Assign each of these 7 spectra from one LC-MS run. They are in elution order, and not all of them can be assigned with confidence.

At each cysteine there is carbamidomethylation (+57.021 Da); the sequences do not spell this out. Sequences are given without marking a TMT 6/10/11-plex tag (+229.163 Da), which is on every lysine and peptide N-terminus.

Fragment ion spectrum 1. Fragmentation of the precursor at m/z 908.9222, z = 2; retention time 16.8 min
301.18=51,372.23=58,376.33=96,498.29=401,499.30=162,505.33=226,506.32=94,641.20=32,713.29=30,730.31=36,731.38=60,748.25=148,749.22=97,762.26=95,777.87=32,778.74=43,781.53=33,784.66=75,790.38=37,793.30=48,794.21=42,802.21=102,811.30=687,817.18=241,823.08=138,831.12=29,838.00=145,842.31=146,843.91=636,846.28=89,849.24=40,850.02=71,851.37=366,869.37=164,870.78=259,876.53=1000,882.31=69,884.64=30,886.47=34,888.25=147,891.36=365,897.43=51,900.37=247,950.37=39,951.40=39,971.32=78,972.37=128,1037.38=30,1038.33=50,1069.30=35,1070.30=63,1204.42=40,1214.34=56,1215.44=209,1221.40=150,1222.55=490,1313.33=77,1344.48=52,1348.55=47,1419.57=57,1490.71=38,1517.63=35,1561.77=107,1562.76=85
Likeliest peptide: AAGS[Phospho]PSSSDQDEK
Probability: 0.95
Mods: phosphorylation on S4; Precursor mass error: +0.3 ppm; Protein: Protein PRRC2C (PRRC2C, Q9Y520)
Fragment assignments:
y1: 376.33
y2: 505.33
y4: 748.25
y6: 950.37
y7: 1037.38
y9: 1221.40
b1: 301.18
b2: 372.23
b9: 1069.30
y4-18: 730.31
y4-17: 731.38
y5-17: 846.28
y9-17: 1204.42
b4-98: 498.29
b6-18: 762.26
b7-18: 849.24
b9-98: 971.32
b11-98: 1214.34
b4-98 iso1: 499.30
y2 iso1: 506.32

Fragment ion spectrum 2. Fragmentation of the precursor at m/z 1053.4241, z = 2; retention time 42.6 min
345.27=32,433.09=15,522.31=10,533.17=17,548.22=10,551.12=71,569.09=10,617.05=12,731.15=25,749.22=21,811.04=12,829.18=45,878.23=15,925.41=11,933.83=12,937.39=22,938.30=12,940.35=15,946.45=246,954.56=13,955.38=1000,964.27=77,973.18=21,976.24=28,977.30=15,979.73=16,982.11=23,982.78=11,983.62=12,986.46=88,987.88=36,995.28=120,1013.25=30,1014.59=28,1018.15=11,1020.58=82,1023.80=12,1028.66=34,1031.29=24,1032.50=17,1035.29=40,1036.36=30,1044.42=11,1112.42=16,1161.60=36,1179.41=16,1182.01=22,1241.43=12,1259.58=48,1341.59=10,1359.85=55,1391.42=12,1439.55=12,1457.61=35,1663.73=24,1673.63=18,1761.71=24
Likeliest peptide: DHS[Phospho]PTPSVFNS[Phospho]DEER
Probability: 0.85
Other possibilities: DHSPT[Phospho]PSVFNS[Phospho]DEER (0.10)
Too few site-determining ions to place the modification firmly.
Mods: phosphorylation on S3 and phosphorylation on S11; Precursor mass error: -0.3 ppm; Protein: Pre-mRNA 3'-end-processing factor FIP1 (FIP1L1, Q6UN15)
Fragment assignments, taking the likeliest candidate:
y4: 548.22
y7: 976.24
y12: 1457.61
y14: 1761.71
b1: 345.27
b7: 1031.29
b12: 1673.63
y10-98: 1161.60
y12-98: 1359.85
y14-98: 1663.73
b3-98: 551.12
b5-98: 749.22
b7-18: 1013.25
b8-98: 1032.50

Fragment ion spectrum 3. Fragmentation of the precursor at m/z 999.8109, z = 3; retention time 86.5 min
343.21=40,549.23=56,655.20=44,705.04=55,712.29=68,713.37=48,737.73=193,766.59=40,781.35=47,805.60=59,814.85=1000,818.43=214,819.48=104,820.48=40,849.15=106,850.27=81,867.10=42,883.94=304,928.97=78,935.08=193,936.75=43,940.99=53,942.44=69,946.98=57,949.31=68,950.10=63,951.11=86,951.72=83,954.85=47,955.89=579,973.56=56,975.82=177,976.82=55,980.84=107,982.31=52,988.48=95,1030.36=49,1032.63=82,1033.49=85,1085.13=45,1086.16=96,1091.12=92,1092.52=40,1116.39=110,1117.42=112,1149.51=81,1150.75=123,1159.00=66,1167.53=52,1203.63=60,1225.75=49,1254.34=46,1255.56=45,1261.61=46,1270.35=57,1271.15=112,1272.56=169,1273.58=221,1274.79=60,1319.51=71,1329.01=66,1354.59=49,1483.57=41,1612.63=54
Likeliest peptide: LPNTYPNSSS[Phospho]PGPGGLGGSVHYATMAR
Probability: 0.90
Mods: phosphorylation on S10; Precursor mass error: +1.8 ppm; Protein: Dedicator of cytokinesis protein 7 (DOCK7, Q96N67)
Fragment assignments:
y5: 549.23
y6: 712.29
y10: 1092.52
y11: 1149.51
y13: 1319.51
y15(2+): 737.73
y17(2+): 814.85
b1: 343.21
b4: 655.20
b5: 818.43
b8: 1116.39
b9: 1203.63
y20-18(2+): 975.82
b10-98: 1272.56
y7 or y18-98(2+): 849.15

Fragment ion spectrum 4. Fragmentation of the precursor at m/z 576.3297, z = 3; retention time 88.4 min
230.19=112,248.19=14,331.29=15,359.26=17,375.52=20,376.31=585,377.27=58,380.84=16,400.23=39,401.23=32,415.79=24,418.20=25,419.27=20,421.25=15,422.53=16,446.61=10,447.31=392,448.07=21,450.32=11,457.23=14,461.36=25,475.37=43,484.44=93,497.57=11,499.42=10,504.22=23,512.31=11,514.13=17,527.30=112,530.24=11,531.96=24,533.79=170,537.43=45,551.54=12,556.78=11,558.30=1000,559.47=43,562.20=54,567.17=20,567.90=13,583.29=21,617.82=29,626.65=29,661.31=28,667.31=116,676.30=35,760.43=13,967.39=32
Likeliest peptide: SSSS[Phospho]PLVVVSVK
Probability: 0.70
Other possibilities: SSS[Phospho]SPLVVVSVK (0.15)
Too few site-determining ions to place the modification firmly.
Protein: RAD51-associated protein 1 (RAD51AP1, Q96B01)
Fragment assignments, taking the likeliest candidate:
y1: 376.31
y3: 562.20
y4: 661.31
b7: 967.39
b7(2+): 484.44
b8(2+): 533.79
b9(2+): 583.29
b11(2+): 676.30
y8-17(2+): 527.30
b10-18(2+): 617.82
b11-18(2+): 667.31
y1 iso1: 377.27

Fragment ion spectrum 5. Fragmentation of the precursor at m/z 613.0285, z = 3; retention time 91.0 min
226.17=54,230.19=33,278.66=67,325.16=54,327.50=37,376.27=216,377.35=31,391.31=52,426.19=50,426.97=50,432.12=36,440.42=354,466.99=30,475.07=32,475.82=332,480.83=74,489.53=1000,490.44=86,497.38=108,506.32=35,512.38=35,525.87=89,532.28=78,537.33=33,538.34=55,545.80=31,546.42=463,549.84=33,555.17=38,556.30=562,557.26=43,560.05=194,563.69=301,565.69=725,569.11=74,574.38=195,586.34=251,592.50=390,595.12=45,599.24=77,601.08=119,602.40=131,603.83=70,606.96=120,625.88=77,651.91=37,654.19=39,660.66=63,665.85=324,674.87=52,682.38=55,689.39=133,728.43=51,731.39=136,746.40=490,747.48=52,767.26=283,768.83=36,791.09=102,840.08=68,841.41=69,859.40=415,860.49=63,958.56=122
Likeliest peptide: RTS[Phospho]PQVLGSILK
Probability: 0.80
Other possibilities: RT[Phospho]SPQVLGSILK (0.15)
Too few site-determining ions to place the modification firmly.
Protein: FMR1-interacting protein NUFIP2 (NUFIP2, Q7Z417)
Fragment assignments, taking the likeliest candidate:
y3: 602.40
y4: 689.39
y5: 746.40
y6: 859.40
y7: 958.56
y9(2+): 592.50
b3: 654.19
b5(2+): 440.42
b6(2+): 489.53
b7(2+): 546.42
b10(2+): 674.87
b11(2+): 731.39
y5-18: 728.43
b3-98: 556.30
b3-98(2+): 278.66
b5-98(2+): 391.31
b7-98(2+): 497.38
b8-98(2+): 525.87
b8-18(2+): 565.69
b10-98(2+): 625.88
b10-18(2+): 665.85
b11-98(2+): 682.38
y1 or b4(2+): 376.27
parent-18(3+): 606.96
b3-98 iso1: 557.26
y5 iso1: 747.48
y6 iso1: 860.49

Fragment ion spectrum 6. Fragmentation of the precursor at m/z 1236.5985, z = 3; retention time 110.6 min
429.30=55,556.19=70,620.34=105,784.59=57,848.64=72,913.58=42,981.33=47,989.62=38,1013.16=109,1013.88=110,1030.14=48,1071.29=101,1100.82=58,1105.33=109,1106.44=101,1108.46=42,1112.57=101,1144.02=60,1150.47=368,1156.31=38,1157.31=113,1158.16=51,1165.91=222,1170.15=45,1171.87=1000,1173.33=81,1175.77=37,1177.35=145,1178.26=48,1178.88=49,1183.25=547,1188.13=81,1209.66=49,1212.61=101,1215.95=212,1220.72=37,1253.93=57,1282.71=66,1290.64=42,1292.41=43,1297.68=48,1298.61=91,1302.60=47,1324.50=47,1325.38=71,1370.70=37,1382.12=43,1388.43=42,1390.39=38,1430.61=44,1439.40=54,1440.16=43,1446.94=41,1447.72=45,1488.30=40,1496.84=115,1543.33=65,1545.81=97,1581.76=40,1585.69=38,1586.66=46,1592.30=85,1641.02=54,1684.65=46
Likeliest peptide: AQPFGFIDS[Phospho]DT[Phospho]DAEEERIPATPVVIPM[Oxidation]K
Probability: 0.40
Other possibilities: AQPFGFIDS[Phospho]DTDAEEERIPAT[Phospho]PVVIPM[Oxidation]K (0.35); AQPFGFIDSDT[Phospho]DAEEERIPAT[Phospho]PVVIPM[Oxidation]K (0.15)
Too few site-determining ions to place the modification firmly.
Protein: Mediator of DNA damage checkpoint protein 1 (MDC1, Q14676)
Fragment assignments, taking the likeliest candidate:
y3: 620.34
y10: 1297.68
y13(2+): 848.64
y16(2+): 1013.16
b2: 429.30
b24(2+): 1488.30
b12-98: 1585.69
b17-98(2+): 1100.82
b18-98(2+): 1157.31
b24-98(2+): 1439.40
y8-17 or y18-98(2+): 1112.57
b12-98 iso1: 1586.66

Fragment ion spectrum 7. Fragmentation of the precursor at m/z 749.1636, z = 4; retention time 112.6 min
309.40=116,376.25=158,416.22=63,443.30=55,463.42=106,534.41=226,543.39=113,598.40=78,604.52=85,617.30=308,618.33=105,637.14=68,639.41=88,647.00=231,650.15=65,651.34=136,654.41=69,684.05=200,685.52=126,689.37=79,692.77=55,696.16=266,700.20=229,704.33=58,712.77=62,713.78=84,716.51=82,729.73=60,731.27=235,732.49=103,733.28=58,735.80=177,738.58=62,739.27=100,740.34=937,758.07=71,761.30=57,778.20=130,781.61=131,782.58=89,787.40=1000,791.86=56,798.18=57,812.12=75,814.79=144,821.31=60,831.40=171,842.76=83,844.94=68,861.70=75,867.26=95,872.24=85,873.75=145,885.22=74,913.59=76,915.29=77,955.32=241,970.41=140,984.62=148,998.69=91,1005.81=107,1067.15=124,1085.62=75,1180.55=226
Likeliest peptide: DPAGDISVT[Phospho]PPAPAALPVALPTVASK
Probability: 0.85
Mods: phosphorylation on T9; Precursor mass error: -1.3 ppm; Protein: InaD-like protein (PATJ, Q8NI35)
Fragment assignments:
y1: 376.25
y2: 463.42
y3: 534.41
y6: 831.40
y17(2+): 915.29
y18(2+): 1005.81
b5: 685.52
b8: 984.62
y5-18: 716.51
y8-17: 998.69

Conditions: Sample source (organism): Homo sapiens. Recorded for this sample: strain: HEK293T; material: cells; extract: phosphopeptide enrichment (Fe-NTA); fraction: 1. Digest: trypsin. The peptide ions were fragmented by CID; the mass spectrometer was Orbitrap Fusion Lumos. Fragments were measured at unit resolution, so match them within 0.5 m/z.